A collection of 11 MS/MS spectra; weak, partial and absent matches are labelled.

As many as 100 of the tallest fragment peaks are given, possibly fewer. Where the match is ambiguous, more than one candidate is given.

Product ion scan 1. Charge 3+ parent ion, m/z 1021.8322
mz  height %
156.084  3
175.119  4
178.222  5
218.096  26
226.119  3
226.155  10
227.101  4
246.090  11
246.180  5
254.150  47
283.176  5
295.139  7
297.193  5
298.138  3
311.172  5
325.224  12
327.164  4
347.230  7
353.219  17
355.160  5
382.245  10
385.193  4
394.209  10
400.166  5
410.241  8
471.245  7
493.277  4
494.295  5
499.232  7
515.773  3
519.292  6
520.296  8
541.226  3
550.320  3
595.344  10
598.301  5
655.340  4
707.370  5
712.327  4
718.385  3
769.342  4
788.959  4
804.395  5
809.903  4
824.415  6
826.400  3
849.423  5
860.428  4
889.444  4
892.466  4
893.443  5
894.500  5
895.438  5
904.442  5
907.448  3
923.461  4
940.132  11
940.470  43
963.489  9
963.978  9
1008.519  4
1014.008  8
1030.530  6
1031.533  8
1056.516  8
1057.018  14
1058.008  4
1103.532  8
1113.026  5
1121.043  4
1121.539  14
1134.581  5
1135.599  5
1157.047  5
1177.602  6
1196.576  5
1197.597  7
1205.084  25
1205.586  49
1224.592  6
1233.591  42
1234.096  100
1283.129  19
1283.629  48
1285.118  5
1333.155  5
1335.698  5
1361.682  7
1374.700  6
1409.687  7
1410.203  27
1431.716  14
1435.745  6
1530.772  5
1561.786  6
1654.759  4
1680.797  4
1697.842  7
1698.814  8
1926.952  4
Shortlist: {"C(+71.04)APGVVGPAEADIDFDIIRNDNDTFTVK": "favoured"}
Assignments:
* 246.180 = y2 +VK
* 347.230 = y3 +T
* 494.295 = y4 +F
* 595.344 = y5 +T
* 824.415 = y7 +ND
* 1435.745 = y12
* 718.385 = y12++
* 1697.842 = y14 +FD
* 849.423 = y14++
* 963.489 = y16++ +ID
* 1056.516 = y18++ +AD
* 1121.043 = y19++ +E
* 1205.084 = y21++ +PA
* 1233.591 = y22++ +G
* 1283.129 = y23++ +V
* 1409.687 = y26++ +PGV
* 940.132 = y26+++
* 246.090 = b2 +C(+71.04)A
* 400.166 = b4 +PG
* 499.232 = b5 +V
* 598.301 = b6 +V
* 1680.797 = y14-NH3
* 1196.576 = y21-NH3++
* 1224.592 = y22-H2O++
* 218.096 = a2
* 226.119 = internal APG
* 254.150 = internal PGV
* 298.138 = internal PAE
* 353.219 = internal PGVV
* 355.160 = internal GPAE
* 410.241 = internal PGVVG
* 1057.018 = y18++ M+1
* 1205.586 = y21++ M+1
* 1234.096 = y22++ M+1
* 1283.629 = y23++ M+1

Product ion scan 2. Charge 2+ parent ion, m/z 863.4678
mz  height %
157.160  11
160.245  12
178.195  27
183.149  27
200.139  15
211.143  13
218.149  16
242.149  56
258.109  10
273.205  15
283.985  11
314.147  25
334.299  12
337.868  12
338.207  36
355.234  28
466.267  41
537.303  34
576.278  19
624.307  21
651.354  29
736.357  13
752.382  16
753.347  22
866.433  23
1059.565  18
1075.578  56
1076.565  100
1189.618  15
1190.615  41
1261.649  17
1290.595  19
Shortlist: {"QLLQ(-17.03)ANPILESFGNAK": "outside chance"}
Assignments:
* 218.149 = y2 +AK
* 1075.578 = y10
* 1189.618 = y11 +N
* 242.149 = b2 +QL
* 355.234 = b3 +L
* 466.267 = b4 +Q(-17.03)
* 537.303 = b5 +A
* 200.139 = y2-H2O
* 338.207 = b3-NH3

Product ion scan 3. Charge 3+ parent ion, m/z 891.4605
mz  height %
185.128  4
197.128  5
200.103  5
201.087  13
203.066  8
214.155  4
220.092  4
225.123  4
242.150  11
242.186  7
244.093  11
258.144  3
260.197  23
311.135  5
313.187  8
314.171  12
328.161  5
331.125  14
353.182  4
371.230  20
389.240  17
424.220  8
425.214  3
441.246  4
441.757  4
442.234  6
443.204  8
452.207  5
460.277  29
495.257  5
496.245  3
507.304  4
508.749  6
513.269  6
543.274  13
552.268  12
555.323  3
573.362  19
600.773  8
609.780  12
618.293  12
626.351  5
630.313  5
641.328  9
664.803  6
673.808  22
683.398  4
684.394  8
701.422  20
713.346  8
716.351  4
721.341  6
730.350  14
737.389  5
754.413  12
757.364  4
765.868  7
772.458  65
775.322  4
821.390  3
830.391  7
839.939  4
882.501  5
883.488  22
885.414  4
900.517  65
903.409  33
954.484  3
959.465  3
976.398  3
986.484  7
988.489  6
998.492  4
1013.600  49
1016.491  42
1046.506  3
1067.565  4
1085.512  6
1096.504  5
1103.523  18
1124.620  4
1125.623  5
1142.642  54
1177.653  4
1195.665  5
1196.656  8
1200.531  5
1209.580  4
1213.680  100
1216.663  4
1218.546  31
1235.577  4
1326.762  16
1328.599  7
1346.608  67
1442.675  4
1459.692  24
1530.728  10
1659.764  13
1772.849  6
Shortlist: {"KLEGDSTD(+57.02)LSDQIAELQAQIAELK": "favoured"}
Assignments:
* 260.197 = y2 +LK
* 389.240 = y3 +E
* 460.277 = y4 +A
* 573.362 = y5 +I
* 701.422 = y6 +Q
* 772.458 = y7 +A
* 900.517 = y8 +Q
* 1013.600 = y9 +L
* 507.304 = y9++
* 1142.642 = y10 +E
* 1213.680 = y11 +A
* 1326.762 = y12 +I
* 242.186 = b2 +KL
* 371.230 = b3 +E
* 543.274 = b5 +GD
* 630.313 = b6 +S
* 903.409 = b8 +TD(+57.02)
* 452.207 = b8++
* 1016.491 = b9 +L
* 508.749 = b9++
* 1103.523 = b10 +S
* 552.268 = b10++
* 1218.546 = b11 +D
* 609.780 = b11++
* 1346.608 = b12 +Q
* 673.808 = b12++
* 1459.692 = b13 +I
* 730.350 = b13++
* 1530.728 = b14 +A
* 765.868 = b14++
* 1659.764 = b15 +E
* 830.391 = b15++
* 1772.849 = b16 +L
* 986.484 = b18++ +QA
* 684.394 = y6-NH3
* 882.501 = y8-H2O
* 883.488 = y8-NH3
* 441.757 = y8-H2O++
* 1125.623 = y10-NH3
* 1195.665 = y11-H2O
* 1196.656 = y11-NH3
* 713.346 = b7-H2O
* 443.204 = b8-H2O++
* 1085.512 = b10-H2O
* 1200.531 = b11-H2O
* 600.773 = b11-H2O++
* 1328.599 = b12-H2O
* 664.803 = b12-H2O++
* 1442.675 = b13-NH3
* 721.341 = b13-H2O++
* 821.390 = b15-H2O++
* 988.489 = a9
* 185.128 = internal IA
* 200.103 = internal QA
* 201.087 = internal AE
* 203.066 = internal DS
* 214.155 = internal QI-CO
* 242.150 = internal QI
* 244.093 = internal DQ
* 313.187 = internal QIA
* 314.171 = internal IAE
* 328.161 = internal QAQ
* 331.125 = internal SDQ
* 441.246 = internal LQAQ

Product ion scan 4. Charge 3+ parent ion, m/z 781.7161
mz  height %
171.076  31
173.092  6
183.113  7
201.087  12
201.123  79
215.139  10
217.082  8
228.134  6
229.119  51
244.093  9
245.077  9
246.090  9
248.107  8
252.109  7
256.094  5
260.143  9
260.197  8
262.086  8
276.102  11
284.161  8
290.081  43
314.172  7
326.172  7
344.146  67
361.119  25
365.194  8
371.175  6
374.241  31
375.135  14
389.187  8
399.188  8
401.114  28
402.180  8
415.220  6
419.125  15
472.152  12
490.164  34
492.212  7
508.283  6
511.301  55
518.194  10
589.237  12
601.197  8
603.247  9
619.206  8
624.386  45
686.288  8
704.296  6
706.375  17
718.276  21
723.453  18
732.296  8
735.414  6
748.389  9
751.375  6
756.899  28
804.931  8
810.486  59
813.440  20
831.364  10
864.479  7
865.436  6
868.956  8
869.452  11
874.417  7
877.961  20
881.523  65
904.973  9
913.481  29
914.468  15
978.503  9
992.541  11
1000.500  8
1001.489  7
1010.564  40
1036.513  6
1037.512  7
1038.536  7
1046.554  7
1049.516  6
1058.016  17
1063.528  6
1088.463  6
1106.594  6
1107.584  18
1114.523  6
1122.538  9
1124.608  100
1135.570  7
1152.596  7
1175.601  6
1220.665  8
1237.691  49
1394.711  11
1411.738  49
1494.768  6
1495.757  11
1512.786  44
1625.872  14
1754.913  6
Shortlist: {"VEDM(+57.02)AELTC(+57.02)LNEASVLHNLK": "uncertain", "VEDMAE(+57.02)LTC(+57.02)LNEASVLHNLK": "outside chance"}
Too few site-determining ions to place the modification firmly.
Assignments under the best match:
* 260.197 = y2 +LK
* 374.241 = y3 +N
* 511.301 = y4 +H
* 624.386 = y5 +L
* 723.453 = y6 +V
* 810.486 = y7 +S
* 881.523 = y8 +A
* 1010.564 = y9 +E
* 1124.608 = y10 +N
* 1237.691 = y11 +L
* 1000.500 = y17++
* 1058.016 = y18++ +D
* 1122.538 = y19++ +E
* 229.119 = b2 +VE
* 344.146 = b3 +D
* 603.247 = b5 +M(+57.02)A
* 732.296 = b6 +E
* 1106.594 = y10-H2O
* 1107.584 = y10-NH3
* 1220.665 = y11-NH3
* 201.123 = a2
* 704.296 = a6
* 173.092 = internal AE-CO
* 201.087 = internal AE
* 215.139 = internal LT
* 217.082 = internal ED-CO
* 228.134 = internal LN
* 244.093 = internal NE
* 245.077 = internal ED
* 252.109 = internal HN
* 262.086 = internal TC(+57.02)
* 314.172 = internal AEL
* 365.194 = internal LHN
* 375.135 = internal DM(+57.02)A
* 415.220 = internal AELT

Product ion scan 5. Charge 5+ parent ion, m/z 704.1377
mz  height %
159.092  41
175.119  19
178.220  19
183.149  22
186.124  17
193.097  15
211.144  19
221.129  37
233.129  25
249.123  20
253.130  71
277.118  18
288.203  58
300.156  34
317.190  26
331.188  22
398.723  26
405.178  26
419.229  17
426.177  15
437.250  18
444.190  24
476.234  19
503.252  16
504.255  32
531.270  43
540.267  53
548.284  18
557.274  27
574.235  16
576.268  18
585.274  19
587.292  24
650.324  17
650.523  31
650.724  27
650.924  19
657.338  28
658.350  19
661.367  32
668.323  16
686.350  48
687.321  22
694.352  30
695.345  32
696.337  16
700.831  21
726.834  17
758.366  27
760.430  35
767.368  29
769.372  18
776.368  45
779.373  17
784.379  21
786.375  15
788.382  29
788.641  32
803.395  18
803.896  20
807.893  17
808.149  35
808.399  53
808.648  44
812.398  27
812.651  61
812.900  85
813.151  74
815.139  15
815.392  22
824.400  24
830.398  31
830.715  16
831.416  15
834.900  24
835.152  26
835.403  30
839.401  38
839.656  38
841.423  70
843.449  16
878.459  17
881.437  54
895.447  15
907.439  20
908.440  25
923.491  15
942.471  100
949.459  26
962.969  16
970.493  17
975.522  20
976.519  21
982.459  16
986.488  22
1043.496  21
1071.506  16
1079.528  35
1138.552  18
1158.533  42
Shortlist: {"(+43.01)-YPIEHGIITNWDDM(+15.99)EKIWHHTFYNELR": "outside chance"}
Assignments:
* 175.119 = y1 +R
* 288.203 = y2 +L
* 694.352 = y5 +YNE
* 841.423 = y6 +F
* 942.471 = y7 +T
* 1079.528 = y8 +H
* 540.267 = y8++
* 824.400 = y6-NH3
* 835.403 = b7-H2O
* 159.092 = imm W

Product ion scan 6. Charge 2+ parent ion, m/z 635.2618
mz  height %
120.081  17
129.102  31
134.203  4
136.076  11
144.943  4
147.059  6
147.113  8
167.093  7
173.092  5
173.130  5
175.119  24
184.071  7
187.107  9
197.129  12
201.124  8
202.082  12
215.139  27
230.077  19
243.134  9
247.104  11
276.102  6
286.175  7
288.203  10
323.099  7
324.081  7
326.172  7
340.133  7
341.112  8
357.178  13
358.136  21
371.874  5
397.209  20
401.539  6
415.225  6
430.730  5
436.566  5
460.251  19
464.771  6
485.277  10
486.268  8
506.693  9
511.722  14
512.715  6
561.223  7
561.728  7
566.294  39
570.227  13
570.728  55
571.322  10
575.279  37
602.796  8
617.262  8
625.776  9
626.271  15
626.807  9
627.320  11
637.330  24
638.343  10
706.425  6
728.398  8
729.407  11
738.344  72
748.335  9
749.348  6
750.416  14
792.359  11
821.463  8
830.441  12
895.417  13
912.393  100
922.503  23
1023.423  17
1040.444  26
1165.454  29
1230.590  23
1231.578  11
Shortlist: {"NDQC(+57.02)YED(+57.02)IR": "favoured"}
Assignments:
* 175.119 = y1 +R
* 288.203 = y2 +I
* 460.251 = y3 +D(+57.02)
* 912.393 = y6 +C(+57.02)YE
* 1040.444 = y7 +Q
* 230.077 = b2 +ND
* 358.136 = b3 +Q
* 1023.423 = y7-NH3
* 511.722 = y7-H2O++
* 341.112 = b3-NH3
* 202.082 = a2
* 136.076 = imm Y

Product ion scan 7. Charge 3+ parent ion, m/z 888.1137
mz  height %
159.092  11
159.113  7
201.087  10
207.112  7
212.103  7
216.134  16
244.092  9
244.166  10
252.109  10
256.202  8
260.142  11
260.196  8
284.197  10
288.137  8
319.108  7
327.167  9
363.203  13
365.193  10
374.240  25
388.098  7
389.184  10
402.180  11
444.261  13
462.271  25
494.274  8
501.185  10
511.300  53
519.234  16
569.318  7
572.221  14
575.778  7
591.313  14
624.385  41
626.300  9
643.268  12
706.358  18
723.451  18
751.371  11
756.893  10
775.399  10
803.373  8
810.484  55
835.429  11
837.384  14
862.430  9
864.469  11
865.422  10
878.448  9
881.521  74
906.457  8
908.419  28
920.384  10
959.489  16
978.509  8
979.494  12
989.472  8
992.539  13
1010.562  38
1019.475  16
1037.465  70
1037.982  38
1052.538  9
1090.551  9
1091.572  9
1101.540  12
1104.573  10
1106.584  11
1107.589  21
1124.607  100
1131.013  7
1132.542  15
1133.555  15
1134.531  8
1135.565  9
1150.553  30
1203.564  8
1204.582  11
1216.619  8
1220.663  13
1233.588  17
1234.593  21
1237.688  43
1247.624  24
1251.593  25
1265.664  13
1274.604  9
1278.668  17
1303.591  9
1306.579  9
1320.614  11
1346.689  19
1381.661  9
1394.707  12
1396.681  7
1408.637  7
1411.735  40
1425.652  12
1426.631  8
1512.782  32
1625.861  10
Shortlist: {"FSKVEDMAELTC(+71.04)LNEASVLHNLK": "probable"}
Share of listed intensity explained: 64%; Order not shown by the fragments: F1-K3, D6-M7, L22-K23
Assignments:
* 260.196 = y2 +LK
* 374.240 = y3 +N
* 511.300 = y4 +H
* 624.385 = y5 +L
* 723.451 = y6 +V
* 810.484 = y7 +S
* 881.521 = y8 +A
* 1010.562 = y9 +E
* 1124.607 = y10 +N
* 1237.688 = y11 +L
* 1411.735 = y12 +C(+71.04)
* 1512.782 = y13 +T
* 756.893 = y13++
* 1625.861 = y14 +L
* 363.203 = b3 +FSK
* 462.271 = b4 +V
* 591.313 = b5 +E
* 837.384 = b7 +DM
* 908.419 = b8 +A
* 1037.465 = b9 +E
* 519.234 = b9++
* 1150.553 = b10 +L
* 575.778 = b10++
* 1251.593 = b11 +T
* 626.300 = b11++
* 1425.652 = b12 +C(+71.04)
* 494.274 = y4-NH3
* 1106.584 = y10-H2O
* 1107.589 = y10-NH3
* 1220.663 = y11-NH3
* 1394.707 = y12-NH3
* 444.261 = b4-H2O
* 1132.542 = b10-H2O
* 1233.588 = b11-H2O
* 207.112 = a2
* 201.087 = internal AE
* 216.134 = internal SK
* 244.092 = internal NE
* 252.109 = internal HN
* 260.142 = internal C(+71.04)L-CO
* 288.137 = internal C(+71.04)L
* 365.193 = internal LHN
* 389.184 = internal LTC(+71.04)
* 402.180 = internal C(+71.04)LN
* 1133.555 = b10-H2O M+1
* 1234.593 = b11-H2O M+1

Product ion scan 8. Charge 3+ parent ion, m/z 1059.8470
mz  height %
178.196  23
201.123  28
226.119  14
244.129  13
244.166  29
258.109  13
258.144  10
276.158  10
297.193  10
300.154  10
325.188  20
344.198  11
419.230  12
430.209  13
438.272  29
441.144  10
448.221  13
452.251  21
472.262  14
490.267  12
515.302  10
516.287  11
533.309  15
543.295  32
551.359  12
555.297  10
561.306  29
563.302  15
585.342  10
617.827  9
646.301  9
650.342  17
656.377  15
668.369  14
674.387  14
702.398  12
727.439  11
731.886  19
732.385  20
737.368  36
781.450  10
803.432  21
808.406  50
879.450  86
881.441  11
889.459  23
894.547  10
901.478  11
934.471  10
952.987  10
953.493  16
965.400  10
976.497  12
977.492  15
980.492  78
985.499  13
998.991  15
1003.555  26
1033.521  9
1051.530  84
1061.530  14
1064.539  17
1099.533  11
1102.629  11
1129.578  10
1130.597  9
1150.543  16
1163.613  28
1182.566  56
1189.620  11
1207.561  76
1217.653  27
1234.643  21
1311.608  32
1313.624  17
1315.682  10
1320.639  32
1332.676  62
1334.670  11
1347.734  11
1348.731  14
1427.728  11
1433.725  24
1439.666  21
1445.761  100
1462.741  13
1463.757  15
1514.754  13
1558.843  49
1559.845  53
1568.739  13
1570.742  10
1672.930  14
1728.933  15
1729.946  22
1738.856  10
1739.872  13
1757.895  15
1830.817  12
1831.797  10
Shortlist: {"DIKEKLC(+71.04)YVALDFEQEMATAASSSSLEK": "favoured"}
Assignments:
* 276.158 = y2 +EK
* 563.302 = y5 +SSL
* 650.342 = y6 +S
* 737.368 = y7 +S
* 808.406 = y8 +A
* 879.450 = y9 +A
* 980.492 = y10 +T
* 1051.530 = y11 +A
* 1182.566 = y12 +M
* 1311.608 = y13 +E
* 1439.666 = y14 +Q
* 1568.739 = y15 +E
* 1830.817 = y17 +DF
* 727.439 = b6
* 901.478 = b7 +C(+71.04)
* 1064.539 = b8 +Y
* 1163.613 = b9 +V
* 1234.643 = b10 +A
* 617.827 = b10++
* 1347.734 = b11 +L
* 1462.741 = b12 +D
* 731.886 = b12++
* 1738.856 = b14 +FE
* 1099.533 = b18++
* 258.144 = y2-H2O
* 1033.521 = y11-H2O
* 1445.761 = b12-NH3
* 201.123 = a2
* 226.119 = internal ATA-H2O
* 244.129 = internal ATA
* 300.154 = internal ALD
* 732.385 = b12++ M+1
* 1348.731 = b11 M+1
* 1463.757 = b12 M+1
* 1739.872 = b14 M+1

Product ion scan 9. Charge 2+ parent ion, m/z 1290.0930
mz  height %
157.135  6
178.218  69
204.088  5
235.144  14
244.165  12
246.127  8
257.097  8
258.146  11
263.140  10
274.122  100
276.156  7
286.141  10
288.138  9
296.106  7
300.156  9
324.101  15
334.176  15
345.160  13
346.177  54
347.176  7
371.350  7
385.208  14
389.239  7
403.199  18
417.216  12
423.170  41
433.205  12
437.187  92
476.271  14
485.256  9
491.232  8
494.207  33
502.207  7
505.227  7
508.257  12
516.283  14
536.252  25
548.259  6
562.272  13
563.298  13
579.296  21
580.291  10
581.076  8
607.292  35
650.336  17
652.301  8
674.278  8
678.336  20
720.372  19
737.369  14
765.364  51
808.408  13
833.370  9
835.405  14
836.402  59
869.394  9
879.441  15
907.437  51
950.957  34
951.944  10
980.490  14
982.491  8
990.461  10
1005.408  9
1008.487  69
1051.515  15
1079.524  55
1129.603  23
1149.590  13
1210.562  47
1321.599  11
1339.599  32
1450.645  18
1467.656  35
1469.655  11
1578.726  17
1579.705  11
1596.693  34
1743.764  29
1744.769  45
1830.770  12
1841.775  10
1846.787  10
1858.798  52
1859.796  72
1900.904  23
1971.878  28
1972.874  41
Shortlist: {"LC(+57.02)YVALDFEQ(+0.98)EMATVASSSSLEK": "favoured"}
Assignments:
* 276.156 = y2 +EK
* 389.239 = y3 +L
* 476.271 = y4 +S
* 563.298 = y5 +S
* 650.336 = y6 +S
* 737.369 = y7 +S
* 808.408 = y8 +A
* 1744.769 = y16
* 1859.796 = y17 +D
* 1972.874 = y18 +L
* 274.122 = b2 +LC(+57.02)
* 437.187 = b3 +Y
* 536.252 = b4 +V
* 607.292 = b5 +A
* 720.372 = b6 +L
* 835.405 = b7 +D
* 258.146 = y2-H2O
* 1579.705 = y15-H2O
* 246.127 = a2
* 508.257 = a4
* 579.296 = a5
* 300.156 = internal ALD
* 334.176 = internal YVA
* 403.199 = internal MATV
* 423.170 = internal C(+57.02)YV
* 494.207 = internal C(+57.02)YVA
* 505.227 = internal LDFE

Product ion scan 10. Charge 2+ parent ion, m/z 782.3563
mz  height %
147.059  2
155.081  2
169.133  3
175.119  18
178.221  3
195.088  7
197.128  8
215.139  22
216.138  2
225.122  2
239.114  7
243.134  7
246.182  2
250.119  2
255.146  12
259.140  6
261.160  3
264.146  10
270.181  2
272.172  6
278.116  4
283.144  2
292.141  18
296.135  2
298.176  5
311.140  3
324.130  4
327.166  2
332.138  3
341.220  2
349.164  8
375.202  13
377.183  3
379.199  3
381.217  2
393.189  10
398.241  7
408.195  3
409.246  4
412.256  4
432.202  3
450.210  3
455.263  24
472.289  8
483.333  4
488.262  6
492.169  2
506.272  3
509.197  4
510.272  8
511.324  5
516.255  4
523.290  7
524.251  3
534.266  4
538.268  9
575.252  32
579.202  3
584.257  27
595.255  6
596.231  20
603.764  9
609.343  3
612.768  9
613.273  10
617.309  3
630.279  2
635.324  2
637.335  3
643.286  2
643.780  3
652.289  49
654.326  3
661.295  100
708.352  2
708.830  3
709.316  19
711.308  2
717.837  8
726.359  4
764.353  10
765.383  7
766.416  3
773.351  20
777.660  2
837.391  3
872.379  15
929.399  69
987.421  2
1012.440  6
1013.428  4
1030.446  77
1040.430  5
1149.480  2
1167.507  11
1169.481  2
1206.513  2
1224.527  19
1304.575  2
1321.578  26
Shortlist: {"ELPGHTGYLSC(+57.02)C(+71.04)R": "probable"}
Share of listed intensity explained: 72%; Order not shown by the fragments: none
Assignments:
* 175.119 = y1 +R
* 349.164 = y2 +C(+71.04)
* 509.197 = y3 +C(+57.02)
* 596.231 = y4 +S
* 709.316 = y5 +L
* 872.379 = y6 +Y
* 929.399 = y7 +G
* 1030.446 = y8 +T
* 1167.507 = y9 +H
* 584.257 = y9++
* 1224.527 = y10 +G
* 612.768 = y10++
* 1321.578 = y11 +P
* 661.295 = y11++
* 717.837 = y12++ +L
* 243.134 = b2 +EL
* 534.266 = b5 +PGH
* 332.138 = y2-NH3
* 492.169 = y3-NH3
* 579.202 = y4-NH3
* 1012.440 = y8-H2O
* 1013.428 = y8-NH3
* 575.252 = y9-H2O++
* 1206.513 = y10-H2O
* 603.764 = y10-H2O++
* 652.289 = y11-H2O++
* 708.830 = y12-H2O++
* 225.122 = b2-H2O
* 379.199 = b4-H2O
* 516.255 = b5-H2O
* 617.309 = b6-H2O
* 837.391 = b8-H2O
* 215.139 = a2
* 506.272 = a5
* 773.351 = prec-H2O++
* 155.081 = internal PG
* 195.088 = internal GH
* 239.114 = internal HT
* 292.141 = internal PGH
* 296.135 = internal GHT
* 393.189 = internal PGHT
* 450.210 = internal PGHTG
* 613.273 = internal PGHTGY

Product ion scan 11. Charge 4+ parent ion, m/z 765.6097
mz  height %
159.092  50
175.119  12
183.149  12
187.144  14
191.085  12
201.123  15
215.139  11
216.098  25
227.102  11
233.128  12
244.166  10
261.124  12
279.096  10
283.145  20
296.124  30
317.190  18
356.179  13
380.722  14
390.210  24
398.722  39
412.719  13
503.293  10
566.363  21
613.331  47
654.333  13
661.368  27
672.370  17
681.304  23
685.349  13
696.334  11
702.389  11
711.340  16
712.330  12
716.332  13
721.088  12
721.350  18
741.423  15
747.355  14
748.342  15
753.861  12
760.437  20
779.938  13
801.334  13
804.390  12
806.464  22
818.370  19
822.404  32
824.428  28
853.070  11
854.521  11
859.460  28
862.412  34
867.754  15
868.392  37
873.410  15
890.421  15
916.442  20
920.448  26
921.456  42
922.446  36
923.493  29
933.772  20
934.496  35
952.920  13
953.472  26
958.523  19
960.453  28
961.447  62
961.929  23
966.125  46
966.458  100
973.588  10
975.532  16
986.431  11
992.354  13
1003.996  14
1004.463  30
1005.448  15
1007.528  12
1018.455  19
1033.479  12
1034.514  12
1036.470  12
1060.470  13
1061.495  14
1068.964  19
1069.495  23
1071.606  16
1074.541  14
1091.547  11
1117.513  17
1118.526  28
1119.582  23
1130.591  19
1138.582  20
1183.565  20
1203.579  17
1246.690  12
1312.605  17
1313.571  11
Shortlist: {"YPIEHGIITNWDDMEKIWHHTFYN": "probable"}
Share of listed intensity explained: 27%; Order not shown by the fragments: I3-E4, H5-I8, D12-K16, I17-W18, H20-F22, Y23-N24
Assignments:
* 296.124 = y2 +YN
* 681.304 = y5 +HTF
* 818.370 = y6 +H
* 1117.513 = y8 +IW
* 868.392 = y13++
* 1018.455 = y15++ +NW
* 1068.964 = y16++ +T
* 853.070 = y20+++
* 933.772 = y22+++ +IE
* 966.125 = y23+++ +P
* 261.124 = b2 +YP
* 923.493 = b8
* 1138.582 = b10 +TN
* 279.096 = y2-NH3
* 801.334 = y6-NH3
* 986.431 = y7-H2O
* 952.920 = y14-NH3++
* 1060.470 = y16-NH3++
* 654.333 = b11-NH3++
* 711.340 = b12-H2O++
* 233.128 = a2
* 159.092 = imm W
* 966.458 = y23+++ M+1

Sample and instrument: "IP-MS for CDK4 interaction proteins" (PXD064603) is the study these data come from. The origin of the sample is Homo sapiens. Experimental condition: strain: HEK-293T; material: cells; genotype: Flag empty vector; treatment: anti-Flag immunoprecipitation; time: 48 h after transfection; extract: Flag M2-agarose pull-down, SDS-PAGE. Cleaved with trypsin. Measured on Orbitrap Fusion Lumos (HCD).